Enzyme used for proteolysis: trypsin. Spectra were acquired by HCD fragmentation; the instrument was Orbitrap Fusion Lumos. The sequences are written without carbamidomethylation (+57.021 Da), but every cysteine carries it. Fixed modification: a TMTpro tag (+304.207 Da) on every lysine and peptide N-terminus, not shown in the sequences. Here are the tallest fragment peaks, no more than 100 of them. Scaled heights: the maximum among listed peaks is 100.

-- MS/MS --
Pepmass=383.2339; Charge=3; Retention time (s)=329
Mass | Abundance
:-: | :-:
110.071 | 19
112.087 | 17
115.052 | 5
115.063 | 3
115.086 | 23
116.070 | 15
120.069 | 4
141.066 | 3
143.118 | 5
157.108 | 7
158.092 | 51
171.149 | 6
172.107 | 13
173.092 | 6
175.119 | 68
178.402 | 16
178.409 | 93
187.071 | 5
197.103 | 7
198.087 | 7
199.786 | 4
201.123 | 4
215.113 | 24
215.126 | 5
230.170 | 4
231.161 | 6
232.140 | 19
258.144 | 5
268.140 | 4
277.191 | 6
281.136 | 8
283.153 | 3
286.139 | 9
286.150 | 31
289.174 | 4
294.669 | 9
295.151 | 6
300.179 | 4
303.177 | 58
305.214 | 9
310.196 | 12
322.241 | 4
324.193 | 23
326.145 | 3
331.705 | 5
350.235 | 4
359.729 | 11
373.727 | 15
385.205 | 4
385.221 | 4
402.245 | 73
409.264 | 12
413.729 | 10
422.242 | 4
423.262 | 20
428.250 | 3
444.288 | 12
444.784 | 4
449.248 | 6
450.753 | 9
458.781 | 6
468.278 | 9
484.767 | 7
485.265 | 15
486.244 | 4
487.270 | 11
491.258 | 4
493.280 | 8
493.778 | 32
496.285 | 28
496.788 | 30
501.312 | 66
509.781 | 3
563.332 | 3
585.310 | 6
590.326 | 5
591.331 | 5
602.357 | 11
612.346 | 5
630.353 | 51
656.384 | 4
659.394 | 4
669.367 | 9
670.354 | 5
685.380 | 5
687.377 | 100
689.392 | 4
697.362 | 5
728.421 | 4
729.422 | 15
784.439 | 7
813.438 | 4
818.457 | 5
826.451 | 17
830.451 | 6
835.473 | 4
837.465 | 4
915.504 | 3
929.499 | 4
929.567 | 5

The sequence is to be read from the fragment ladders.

From precursor m/z 383.2339 and charge 3+, the neutral mass comes to 1146.680 Da.

y series, C-terminal residue first, counted from water plus a proton (19.018):
y1 175.119: +156.101 = R
y2 232.140: +57.021 = G
y3 303.177: +71.037 = A
y4 402.245: +99.068 = V
y5 501.312: +99.067 = V
y6 630.353: +129.041 = E
y7 687.377: +57.024 = G
MH+ minus the last y ion: 460.31 = R with the terminal +304.21

This spectrum was matched to RGEVVAGR, which has a computed mass of 1146.679 Da.

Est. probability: 99%
Peak assignments: [(175.12, "y1"), (232.14, "y2"), (303.18, "y3"), (402.25, "y4"), (501.31, "y5"), (630.35, "y6"), (687.38, "y7"), (231.16, "b1^2"), (324.19, "b3^2"), (373.73, "b4^2"), (423.26, "b5^2"), (458.78, "b6^2"), (157.11, "y1-H2O"), (158.09, "y1-NH3"), (215.11, "y2-NH3"), (286.15, "y3-NH3"), (385.22, "y4-NH3"), (612.35, "y6-H2O"), (669.37, "y7-H2O"), (670.35, "y7-NH3"), (729.42, "b4-NH3"), (187.07, "internal GE"), (286.14, "internal GEV"), (385.21, "internal GEVV"), (112.09, "R-NH3 immonium"), (305.21, "whole tag")]